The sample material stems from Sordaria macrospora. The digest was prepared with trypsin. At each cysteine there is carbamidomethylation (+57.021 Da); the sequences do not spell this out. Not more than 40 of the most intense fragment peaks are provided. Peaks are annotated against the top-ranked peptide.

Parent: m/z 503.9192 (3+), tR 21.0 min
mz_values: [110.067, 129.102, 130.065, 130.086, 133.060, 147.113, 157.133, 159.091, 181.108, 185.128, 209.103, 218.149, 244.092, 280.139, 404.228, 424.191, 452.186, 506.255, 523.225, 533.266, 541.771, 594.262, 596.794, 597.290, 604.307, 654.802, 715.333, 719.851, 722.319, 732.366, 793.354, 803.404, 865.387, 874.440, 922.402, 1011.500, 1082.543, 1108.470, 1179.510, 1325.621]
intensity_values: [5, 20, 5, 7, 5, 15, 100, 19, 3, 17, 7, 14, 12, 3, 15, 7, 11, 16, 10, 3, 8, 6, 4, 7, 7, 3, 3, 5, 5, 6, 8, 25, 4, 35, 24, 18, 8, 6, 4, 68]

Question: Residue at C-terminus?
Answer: K, lysine.

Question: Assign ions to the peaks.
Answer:
- y1-H2O, 129.102
- y1-NH3, 130.086
- y1, 147.113
- a2, 157.133
- imm W, 159.091
- int. AH-CO, 181.108
- b2, 185.128
- int. AH, 209.103
- y2, 218.149
- int. DQ, 244.092
- int. AHA, 280.139
- y3, 404.228
- int. DQAH, 452.186
- y9 2+, 506.255
- y4, 533.266
- y10 2+, 541.771
- y11-H2O 2+, 596.794
- y11-NH3 2+, 597.290
- y5, 604.307
- y12-NH3 2+, 654.802
- y6-NH3, 715.333
- y13 2+, 719.851
- y6, 732.366
- y7, 803.404
- y8, 874.440
- y9, 1011.500
- y10, 1082.543
- y12, 1325.621

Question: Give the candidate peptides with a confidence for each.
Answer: AIDQAHAAQAEWAK (0.99)

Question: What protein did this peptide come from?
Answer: aldehyde dehydrogenase (NAD(+)) (SMACR_05211, A0A8S8ZTR1), residues 109 to 122.

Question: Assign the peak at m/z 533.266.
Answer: m/z 533.266 represents y4, namely the last 4 residues (EWAK), charge 1+.

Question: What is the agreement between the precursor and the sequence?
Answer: Calc. m/z 503.9197, error -0.9 ppm.